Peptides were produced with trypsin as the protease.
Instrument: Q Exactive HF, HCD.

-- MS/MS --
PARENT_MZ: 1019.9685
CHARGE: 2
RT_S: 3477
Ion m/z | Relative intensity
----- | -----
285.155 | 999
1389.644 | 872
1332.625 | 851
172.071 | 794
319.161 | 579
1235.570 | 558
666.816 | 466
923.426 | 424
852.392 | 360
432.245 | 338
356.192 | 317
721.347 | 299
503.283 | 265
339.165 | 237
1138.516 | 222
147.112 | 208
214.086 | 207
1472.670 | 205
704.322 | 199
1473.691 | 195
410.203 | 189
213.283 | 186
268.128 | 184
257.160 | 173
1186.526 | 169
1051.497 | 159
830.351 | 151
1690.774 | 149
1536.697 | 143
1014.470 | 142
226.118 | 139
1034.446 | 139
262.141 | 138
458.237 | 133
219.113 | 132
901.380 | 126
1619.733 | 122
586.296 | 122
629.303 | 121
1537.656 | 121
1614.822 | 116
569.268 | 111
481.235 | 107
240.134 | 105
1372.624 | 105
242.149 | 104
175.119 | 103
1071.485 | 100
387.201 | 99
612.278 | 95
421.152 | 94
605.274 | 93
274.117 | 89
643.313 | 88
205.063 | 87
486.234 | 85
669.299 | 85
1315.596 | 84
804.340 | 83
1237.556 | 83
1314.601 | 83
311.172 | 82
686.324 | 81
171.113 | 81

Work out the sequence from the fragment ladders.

For precursor m/z 1019.9685 and charge 2+: neutral mass 2037.922 Da.

From the C-terminus, the y series, with water plus one proton (19.018) as its origin:
y1 147.112: +128.094 = K
y2 262.141: +115.029 = D
y3 319.161: +57.020 = G
y4 432.245: +113.084 = L/I
y5 503.283: +71.038 = A
y ion 721.347: +218.064 = possibly A + M(+15.99), or M + S (order not shown)
y ion 852.392: +131.045 = M
y ion 923.426: +71.034 = A
y ion 1051.497: +128.071 = Q
y ion 1138.516: +87.019 = S
y ion 1235.570: +97.054 = P
y ion 1332.625: +97.055 = P
y ion 1389.644: +57.019 = G
From the last y ion to the whole peptide (MH+): 649.29 = unidentified residues

In the b series, reading runs from the N-terminus and begins at a proton (1.007):
b2 172.071: +171.064 = possibly G + N (order not shown)
b3 285.155: +113.084 = L/I
b4 356.192: +71.037 = A

Given the precursor mass, the b ion at 356.192 and the y ion at 1389.644 break bonds that are 294.10 apart: possibly F + M(+15.99), or M + Y (order not shown)

Putting the steps together: [171.064]LA[294.10]GPPSQAM[218.064]ALGDK. This is not a full sequence. L stands for leucine or isoleucine, which have the same mass.

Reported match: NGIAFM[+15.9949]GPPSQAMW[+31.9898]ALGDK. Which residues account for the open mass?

NG weighs 171.064, for the gap of 171.064.
FM[+15.9949] weighs 294.104, for the gap of 294.10.
W[+31.9898] weighs 218.069, for the gap of 218.064.
Its calculated mass is 2037.929 Da, and the precursor gives 2037.922.

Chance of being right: 0.90
Annotated peaks:
y1+ 147.11
int GI 171.11
b2+ 172.07
int M[+15.9949]G 205.06
int AF 219.11
int GIA 242.15
a3+ 257.16
y2+ 262.14
b3-NH3+ 268.13
b3+ 285.16
y3+ 319.16
b4-NH3+ 339.17
b4+ 356.19
int PPSQ 410.20
int AMW[+31.9898] 421.15
y4+ 432.25
b5-NH3+ 486.23
y5+ 503.28
b6-CH4SO+ 586.30
int PPSQAM 612.28
y12++ 666.82
y13-H2O++ 686.32
y6-NH3+ 704.32
y6+ 721.35
y7+ 852.39
y8+ 923.43
y9+ 1051.50
y10+ 1138.52
y11+ 1235.57
y12-H2O+ 1314.60
y12-NH3+ 1315.60
y12+ 1332.63
y13-NH3+ 1372.62
y13+ 1389.64